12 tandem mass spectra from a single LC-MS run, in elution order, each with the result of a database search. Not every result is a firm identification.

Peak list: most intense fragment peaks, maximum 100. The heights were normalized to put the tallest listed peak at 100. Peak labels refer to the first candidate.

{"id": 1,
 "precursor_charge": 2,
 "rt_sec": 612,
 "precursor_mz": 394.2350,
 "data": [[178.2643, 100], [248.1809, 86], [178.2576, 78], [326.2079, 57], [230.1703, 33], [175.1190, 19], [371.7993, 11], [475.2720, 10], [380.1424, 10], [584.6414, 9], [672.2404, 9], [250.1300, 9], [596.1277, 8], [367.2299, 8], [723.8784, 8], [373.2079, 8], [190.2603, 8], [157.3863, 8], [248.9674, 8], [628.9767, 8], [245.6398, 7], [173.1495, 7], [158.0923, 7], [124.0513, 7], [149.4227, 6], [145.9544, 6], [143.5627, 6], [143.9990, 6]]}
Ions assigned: -
Best match: no confident match

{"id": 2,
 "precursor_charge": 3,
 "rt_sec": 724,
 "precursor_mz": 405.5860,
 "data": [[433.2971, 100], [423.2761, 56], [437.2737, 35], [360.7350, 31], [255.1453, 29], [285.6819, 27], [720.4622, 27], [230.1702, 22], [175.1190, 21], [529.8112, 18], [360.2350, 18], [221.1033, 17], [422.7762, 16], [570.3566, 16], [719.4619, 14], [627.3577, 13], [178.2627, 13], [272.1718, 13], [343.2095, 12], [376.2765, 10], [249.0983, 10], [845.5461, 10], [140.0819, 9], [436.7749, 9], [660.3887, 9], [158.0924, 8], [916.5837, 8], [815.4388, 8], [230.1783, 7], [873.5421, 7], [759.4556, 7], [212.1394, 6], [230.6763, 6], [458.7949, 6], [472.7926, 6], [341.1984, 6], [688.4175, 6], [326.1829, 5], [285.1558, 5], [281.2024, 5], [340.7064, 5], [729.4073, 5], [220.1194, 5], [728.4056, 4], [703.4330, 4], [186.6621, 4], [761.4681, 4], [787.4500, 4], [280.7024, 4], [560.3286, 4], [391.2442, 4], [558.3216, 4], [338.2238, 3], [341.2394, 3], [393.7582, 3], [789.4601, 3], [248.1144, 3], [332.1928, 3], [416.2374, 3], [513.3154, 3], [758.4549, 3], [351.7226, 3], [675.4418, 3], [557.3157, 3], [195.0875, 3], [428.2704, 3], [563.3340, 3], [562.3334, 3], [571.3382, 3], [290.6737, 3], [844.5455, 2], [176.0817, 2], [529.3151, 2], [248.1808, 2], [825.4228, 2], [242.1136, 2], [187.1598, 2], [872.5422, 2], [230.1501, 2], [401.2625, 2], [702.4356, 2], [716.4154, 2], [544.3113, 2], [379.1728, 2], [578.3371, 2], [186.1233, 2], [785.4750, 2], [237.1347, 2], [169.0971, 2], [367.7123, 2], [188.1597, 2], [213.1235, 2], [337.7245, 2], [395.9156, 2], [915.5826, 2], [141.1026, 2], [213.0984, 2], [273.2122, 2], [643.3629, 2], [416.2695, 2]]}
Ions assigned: -
Best match: unknown

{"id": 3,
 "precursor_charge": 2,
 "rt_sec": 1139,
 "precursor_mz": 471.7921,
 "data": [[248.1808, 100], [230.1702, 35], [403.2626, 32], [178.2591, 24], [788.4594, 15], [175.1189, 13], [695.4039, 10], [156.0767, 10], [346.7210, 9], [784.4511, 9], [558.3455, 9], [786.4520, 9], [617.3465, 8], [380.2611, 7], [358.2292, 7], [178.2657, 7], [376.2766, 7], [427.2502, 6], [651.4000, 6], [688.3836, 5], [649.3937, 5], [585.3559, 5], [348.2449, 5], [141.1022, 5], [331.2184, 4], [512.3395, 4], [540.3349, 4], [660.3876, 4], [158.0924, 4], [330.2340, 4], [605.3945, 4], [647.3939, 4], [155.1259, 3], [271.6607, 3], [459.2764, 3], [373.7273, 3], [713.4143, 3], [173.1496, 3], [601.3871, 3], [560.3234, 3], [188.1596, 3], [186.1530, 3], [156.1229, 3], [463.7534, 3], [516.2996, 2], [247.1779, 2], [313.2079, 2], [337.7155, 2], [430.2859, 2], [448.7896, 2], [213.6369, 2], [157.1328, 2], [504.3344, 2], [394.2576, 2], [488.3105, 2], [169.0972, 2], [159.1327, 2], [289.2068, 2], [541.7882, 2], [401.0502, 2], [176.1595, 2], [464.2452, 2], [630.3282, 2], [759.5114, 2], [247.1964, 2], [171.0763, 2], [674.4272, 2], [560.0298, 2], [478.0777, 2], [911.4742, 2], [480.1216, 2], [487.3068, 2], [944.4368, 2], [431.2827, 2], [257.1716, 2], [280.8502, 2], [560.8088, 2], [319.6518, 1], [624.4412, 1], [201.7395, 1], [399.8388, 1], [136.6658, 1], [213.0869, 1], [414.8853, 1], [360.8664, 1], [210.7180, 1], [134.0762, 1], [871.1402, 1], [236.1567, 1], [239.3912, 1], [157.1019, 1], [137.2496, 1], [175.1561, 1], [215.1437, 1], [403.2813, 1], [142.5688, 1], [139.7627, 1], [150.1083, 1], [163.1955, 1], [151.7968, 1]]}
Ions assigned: -
Best match: no peptide assigned

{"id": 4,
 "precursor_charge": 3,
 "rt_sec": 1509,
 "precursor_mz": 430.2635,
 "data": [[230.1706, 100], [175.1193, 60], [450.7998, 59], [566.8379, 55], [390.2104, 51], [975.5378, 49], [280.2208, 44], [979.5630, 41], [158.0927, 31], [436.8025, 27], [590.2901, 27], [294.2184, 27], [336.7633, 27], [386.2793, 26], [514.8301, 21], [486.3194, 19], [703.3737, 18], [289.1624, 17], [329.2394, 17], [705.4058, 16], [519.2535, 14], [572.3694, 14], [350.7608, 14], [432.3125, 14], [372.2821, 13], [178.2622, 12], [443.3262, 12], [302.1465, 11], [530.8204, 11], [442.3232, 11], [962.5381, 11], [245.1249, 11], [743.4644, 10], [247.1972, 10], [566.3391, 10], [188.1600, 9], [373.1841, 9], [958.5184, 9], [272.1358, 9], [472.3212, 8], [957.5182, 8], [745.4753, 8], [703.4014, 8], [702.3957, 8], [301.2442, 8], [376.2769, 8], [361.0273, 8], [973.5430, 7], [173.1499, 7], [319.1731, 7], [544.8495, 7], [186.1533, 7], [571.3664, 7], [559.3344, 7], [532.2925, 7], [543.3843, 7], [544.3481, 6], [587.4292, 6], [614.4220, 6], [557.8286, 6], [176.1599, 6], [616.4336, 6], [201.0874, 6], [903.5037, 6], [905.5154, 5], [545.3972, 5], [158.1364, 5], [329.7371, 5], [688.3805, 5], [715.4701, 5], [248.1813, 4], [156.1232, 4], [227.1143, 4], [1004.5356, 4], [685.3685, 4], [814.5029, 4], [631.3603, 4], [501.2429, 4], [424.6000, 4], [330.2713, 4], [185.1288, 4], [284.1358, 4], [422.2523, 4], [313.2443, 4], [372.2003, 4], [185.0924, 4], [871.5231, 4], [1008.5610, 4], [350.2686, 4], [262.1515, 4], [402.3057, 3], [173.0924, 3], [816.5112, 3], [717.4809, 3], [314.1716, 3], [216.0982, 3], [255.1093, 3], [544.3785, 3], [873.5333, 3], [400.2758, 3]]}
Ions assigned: -
Best match: unidentified
Seems to contain ions of: [+229.1629]-K[+229.1629]IAEAGSR, 3+, precursor 430.60. Ions: y1 175.1193, y2 262.1515, y3 319.1731, y4 390.2104, y5 519.2535, y6 590.2901, y7 703.3737

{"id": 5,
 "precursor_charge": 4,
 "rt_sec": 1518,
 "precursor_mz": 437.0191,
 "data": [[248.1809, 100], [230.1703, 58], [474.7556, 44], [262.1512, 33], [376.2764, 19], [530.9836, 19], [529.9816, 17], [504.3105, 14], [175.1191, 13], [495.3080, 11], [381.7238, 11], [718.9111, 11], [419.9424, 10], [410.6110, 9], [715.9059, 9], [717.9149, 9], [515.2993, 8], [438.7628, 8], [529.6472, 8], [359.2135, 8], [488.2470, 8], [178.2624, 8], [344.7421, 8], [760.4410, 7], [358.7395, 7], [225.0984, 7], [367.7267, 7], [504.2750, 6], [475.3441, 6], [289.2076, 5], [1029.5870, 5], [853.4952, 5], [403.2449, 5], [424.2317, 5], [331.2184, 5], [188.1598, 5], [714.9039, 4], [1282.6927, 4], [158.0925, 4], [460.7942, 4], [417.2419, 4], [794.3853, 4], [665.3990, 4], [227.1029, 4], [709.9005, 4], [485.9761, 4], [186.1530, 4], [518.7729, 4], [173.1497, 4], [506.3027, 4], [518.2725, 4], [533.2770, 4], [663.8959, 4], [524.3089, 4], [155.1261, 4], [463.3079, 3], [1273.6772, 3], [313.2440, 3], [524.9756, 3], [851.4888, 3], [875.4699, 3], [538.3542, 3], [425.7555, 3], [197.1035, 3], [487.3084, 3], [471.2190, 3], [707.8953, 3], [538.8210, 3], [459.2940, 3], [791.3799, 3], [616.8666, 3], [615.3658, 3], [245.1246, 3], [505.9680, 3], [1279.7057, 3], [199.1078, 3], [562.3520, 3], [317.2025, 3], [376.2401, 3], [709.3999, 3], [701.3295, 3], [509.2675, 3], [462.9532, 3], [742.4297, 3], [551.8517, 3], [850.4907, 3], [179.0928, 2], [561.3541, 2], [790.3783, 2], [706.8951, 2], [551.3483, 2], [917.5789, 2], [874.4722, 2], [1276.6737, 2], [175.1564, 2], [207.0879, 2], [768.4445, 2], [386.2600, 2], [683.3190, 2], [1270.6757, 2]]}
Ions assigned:
- 175.1191: y1 +R
- 262.1512: y2 +S
- 488.2470: y4 +PE
- 1029.5870: y7 +PSK[+229.1629]
- 515.2993: y7^2+
- 462.9532: y8^3+ +K[+229.1629]
- 359.2135: b1 +[+229.1629]-E
- 358.7395: b2^2+ +K[+229.1629]
- 419.9424: b5^3+ +PSK[+229.1629]
- 495.3080: b7^3+ +PE
- 158.0925: y1-NH3
- 245.1246: y2-NH3
- 471.2190: y4-NH3
- 331.2184: a1
- 230.1703: cleaved tag
Best match: [+229.1629]-EK[+229.1629]PSK[+229.1629]PESR
Assignment confidence: 0.70

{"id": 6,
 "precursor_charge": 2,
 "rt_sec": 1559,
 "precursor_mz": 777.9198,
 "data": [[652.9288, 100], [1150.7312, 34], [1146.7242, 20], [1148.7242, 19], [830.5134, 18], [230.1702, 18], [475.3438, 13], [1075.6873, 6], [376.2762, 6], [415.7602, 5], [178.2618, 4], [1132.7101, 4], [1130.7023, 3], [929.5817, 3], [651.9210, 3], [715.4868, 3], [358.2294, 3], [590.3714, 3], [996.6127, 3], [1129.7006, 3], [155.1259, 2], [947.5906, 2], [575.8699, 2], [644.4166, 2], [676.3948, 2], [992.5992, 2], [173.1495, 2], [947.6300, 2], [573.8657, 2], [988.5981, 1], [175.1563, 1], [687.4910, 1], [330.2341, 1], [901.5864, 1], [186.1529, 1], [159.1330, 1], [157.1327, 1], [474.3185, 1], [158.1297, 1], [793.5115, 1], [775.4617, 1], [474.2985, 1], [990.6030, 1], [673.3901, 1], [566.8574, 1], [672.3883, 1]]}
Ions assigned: -
Best match: unknown

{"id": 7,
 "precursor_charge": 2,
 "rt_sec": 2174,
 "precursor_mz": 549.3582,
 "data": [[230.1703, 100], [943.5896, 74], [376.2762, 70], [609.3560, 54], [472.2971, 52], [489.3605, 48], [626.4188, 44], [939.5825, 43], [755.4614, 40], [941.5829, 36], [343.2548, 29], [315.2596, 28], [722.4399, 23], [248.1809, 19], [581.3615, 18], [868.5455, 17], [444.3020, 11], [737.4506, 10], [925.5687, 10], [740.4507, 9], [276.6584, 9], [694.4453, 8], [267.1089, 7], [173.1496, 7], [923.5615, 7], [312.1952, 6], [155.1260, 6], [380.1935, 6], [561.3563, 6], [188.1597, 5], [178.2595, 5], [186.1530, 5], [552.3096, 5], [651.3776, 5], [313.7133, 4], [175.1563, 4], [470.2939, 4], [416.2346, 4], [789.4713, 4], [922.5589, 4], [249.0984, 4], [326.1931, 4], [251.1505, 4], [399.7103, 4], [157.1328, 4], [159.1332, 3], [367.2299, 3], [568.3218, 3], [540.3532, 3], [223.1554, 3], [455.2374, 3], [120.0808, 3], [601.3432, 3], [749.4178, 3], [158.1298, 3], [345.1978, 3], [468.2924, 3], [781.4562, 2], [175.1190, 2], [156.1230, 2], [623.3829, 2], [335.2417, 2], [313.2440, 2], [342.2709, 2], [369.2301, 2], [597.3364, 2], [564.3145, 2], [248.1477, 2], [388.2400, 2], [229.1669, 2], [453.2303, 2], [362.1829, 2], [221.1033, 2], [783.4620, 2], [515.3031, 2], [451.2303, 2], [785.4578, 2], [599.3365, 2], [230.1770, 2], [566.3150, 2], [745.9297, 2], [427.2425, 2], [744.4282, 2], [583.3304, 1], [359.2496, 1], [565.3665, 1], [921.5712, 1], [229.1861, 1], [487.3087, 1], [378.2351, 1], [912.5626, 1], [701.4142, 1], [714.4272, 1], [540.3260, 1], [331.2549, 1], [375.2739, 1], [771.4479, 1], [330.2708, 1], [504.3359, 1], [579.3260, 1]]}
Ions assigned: -
Best match: no reliable match

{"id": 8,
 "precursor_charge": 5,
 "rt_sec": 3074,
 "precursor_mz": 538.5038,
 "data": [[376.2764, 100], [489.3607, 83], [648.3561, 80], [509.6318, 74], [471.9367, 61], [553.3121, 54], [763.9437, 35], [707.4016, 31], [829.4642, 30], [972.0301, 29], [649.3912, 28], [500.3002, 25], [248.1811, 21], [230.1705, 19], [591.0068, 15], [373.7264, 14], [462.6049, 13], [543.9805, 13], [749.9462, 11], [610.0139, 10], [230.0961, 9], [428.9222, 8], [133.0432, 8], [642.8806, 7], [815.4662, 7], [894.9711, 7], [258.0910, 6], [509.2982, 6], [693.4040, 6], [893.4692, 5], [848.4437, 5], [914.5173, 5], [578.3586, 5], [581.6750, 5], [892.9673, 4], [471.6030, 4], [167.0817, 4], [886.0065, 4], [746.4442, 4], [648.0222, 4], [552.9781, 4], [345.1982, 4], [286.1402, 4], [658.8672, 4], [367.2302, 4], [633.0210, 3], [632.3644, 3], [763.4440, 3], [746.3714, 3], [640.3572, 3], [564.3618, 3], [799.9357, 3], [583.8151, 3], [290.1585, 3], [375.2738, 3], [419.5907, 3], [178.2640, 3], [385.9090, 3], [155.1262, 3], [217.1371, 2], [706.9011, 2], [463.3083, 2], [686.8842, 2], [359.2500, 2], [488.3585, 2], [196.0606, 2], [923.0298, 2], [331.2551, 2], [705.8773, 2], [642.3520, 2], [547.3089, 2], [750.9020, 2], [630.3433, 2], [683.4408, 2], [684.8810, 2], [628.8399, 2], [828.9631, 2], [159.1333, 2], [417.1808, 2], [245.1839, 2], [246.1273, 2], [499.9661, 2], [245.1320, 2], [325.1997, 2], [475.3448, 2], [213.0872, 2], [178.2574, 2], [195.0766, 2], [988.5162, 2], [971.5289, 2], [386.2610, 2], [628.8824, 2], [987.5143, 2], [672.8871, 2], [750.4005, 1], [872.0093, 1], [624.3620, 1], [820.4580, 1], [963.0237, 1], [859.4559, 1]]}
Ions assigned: -
Best match: unassigned

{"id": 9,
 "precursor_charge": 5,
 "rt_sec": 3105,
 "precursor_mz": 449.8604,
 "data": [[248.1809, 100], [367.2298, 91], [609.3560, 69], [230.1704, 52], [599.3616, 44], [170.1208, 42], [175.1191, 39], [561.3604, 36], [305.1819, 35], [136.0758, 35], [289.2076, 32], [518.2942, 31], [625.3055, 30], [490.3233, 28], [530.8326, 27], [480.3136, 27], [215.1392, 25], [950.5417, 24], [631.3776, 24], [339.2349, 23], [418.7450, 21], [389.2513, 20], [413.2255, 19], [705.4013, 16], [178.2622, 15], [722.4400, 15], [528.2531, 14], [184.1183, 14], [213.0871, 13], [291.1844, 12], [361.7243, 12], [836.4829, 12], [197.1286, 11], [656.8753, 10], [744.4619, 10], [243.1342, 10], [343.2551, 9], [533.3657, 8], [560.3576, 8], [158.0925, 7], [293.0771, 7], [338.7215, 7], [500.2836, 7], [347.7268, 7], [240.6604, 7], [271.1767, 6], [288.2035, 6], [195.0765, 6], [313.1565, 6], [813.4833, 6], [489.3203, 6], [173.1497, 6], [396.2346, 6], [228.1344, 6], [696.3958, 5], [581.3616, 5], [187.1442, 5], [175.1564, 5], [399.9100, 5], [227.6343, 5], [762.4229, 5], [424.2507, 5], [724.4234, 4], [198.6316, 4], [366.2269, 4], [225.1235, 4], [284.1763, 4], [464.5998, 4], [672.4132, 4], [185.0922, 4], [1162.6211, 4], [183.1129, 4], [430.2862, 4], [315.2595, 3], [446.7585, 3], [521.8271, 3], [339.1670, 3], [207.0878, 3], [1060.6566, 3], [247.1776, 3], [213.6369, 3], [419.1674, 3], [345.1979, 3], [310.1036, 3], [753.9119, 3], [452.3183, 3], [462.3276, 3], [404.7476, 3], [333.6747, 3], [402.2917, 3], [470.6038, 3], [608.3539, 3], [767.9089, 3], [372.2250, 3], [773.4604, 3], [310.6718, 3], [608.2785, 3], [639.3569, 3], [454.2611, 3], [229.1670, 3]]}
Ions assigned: -
Best match: none found
Seems to contain ions of: [+229.1629]-LFAYPDTHR, 3+, precursor 450.25. Ions: y1 175.1191, y3 413.2255, b2 490.3233, y4 528.2531, b3 561.3604, y5 625.3055, b4 724.4234

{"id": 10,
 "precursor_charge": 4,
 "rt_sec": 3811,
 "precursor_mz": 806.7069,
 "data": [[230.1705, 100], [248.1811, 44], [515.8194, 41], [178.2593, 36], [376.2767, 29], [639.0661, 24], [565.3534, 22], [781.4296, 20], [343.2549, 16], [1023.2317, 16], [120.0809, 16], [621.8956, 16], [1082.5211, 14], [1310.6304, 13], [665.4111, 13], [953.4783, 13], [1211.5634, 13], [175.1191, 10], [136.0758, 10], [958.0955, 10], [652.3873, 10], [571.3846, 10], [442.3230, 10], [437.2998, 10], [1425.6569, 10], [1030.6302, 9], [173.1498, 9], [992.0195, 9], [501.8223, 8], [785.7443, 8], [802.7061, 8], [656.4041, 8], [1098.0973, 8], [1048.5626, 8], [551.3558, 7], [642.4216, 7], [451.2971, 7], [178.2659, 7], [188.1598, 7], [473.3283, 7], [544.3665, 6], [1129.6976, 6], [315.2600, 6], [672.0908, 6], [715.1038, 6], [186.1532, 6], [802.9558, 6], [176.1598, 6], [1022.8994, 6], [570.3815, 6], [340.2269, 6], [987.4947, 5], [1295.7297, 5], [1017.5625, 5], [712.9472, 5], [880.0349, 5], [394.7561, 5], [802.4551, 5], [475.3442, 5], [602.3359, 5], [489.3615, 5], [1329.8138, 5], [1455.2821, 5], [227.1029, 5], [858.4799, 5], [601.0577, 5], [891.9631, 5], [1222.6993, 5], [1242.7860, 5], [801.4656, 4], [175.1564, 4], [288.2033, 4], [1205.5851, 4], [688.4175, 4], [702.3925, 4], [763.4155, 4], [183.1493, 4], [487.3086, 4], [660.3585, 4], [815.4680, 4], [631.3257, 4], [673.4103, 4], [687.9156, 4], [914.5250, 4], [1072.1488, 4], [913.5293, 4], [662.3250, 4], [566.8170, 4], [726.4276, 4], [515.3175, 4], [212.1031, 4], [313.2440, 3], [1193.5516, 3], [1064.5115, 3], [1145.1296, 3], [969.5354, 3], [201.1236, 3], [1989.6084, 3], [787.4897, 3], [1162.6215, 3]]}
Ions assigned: -
Best match: unassigned

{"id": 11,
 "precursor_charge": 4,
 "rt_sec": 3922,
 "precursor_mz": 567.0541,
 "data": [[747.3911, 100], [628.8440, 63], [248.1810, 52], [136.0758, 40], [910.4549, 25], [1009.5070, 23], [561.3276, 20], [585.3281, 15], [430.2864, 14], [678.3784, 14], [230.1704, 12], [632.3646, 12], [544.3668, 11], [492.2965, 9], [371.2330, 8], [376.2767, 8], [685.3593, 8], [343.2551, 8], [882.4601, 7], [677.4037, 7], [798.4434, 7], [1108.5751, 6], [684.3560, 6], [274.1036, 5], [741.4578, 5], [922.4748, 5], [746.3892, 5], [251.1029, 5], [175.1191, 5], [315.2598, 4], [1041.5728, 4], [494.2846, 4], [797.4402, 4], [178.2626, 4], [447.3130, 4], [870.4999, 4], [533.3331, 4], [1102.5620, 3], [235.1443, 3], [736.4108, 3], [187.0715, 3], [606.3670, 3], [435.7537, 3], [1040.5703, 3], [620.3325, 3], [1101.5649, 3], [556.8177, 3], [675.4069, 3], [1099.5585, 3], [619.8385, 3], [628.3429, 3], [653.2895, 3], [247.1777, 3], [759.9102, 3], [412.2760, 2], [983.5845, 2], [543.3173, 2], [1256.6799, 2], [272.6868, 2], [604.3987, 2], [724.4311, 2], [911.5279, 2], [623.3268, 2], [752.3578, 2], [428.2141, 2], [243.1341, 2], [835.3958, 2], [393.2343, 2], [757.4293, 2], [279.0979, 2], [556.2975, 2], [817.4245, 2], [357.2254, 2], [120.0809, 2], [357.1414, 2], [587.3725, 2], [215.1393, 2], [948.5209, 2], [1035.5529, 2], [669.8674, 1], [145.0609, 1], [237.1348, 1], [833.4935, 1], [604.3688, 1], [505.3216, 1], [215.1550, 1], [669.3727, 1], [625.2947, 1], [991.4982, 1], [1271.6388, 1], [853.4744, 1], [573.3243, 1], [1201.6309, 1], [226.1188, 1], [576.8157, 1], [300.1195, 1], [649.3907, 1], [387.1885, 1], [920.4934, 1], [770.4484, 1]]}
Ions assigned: -
Best match: unknown

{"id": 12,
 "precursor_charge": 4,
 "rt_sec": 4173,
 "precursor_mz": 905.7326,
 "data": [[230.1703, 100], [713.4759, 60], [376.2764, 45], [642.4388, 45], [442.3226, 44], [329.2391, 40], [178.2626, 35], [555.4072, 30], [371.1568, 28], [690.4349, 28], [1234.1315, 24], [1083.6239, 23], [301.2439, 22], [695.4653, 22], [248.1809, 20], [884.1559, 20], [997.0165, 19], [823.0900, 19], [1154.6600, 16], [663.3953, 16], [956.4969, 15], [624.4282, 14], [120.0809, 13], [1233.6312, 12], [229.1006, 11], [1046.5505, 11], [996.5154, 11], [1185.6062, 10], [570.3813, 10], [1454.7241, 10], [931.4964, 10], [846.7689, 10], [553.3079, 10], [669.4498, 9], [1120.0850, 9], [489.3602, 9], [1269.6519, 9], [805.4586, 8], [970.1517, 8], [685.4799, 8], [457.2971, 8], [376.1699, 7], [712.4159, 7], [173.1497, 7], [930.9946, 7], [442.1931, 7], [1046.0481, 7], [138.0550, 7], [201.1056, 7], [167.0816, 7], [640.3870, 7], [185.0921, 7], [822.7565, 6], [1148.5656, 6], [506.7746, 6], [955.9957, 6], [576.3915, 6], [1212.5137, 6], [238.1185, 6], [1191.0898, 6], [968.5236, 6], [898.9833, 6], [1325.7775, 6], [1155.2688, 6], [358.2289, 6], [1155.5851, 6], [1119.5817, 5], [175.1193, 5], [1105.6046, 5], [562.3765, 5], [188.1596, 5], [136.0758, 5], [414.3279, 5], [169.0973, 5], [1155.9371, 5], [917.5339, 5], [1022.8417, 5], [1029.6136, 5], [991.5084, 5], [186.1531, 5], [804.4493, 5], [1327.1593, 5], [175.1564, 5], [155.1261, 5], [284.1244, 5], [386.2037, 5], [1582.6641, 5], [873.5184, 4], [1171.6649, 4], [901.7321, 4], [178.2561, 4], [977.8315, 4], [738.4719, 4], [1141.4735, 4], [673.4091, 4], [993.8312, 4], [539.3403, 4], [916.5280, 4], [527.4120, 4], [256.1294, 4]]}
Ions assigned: -
Best match: unknown

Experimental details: The sample analysed here came from Cricetulus griseus. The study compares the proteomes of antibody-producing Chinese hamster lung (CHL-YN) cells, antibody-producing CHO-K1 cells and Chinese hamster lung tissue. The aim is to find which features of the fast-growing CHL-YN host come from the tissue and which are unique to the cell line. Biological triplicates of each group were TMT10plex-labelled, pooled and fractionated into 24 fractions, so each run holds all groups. RIPA lysis, DTT/iodoacetamide, SP3 cleanup, on-bead trypsin digestion, TMT10plex labelling, pooling, basic reversed-phase fractionation into 24 fractions; nanoLC C18 90 min gradient, Orbitrap Fusion Lumos, data-dependent top-15 HCD MS2. The sample: tmt channels: CHO-K1-IgG cells, CHL-YN-IgG cells, lung tissue (triplicates); fraction: 12. Digest: trypsin. The peptide ions were fragmented by HCD; the mass spectrometer was Orbitrap Fusion Lumos.